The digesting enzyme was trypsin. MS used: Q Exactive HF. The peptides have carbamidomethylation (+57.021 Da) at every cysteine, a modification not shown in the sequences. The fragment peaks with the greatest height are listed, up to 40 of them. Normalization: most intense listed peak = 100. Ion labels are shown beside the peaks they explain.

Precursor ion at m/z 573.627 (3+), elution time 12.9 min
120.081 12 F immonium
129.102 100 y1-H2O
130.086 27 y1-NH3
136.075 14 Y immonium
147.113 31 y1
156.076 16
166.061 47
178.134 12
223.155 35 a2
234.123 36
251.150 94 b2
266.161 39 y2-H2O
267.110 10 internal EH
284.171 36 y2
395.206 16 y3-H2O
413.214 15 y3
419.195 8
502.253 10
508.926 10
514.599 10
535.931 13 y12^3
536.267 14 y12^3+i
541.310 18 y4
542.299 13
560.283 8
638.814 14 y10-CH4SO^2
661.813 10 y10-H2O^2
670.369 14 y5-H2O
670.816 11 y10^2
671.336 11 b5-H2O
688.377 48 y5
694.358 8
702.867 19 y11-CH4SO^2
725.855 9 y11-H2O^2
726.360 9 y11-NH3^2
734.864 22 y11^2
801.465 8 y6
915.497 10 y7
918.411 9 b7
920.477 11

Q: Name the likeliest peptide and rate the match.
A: LHKYM[Oxidation]DNIFKEHK (firm, 99%)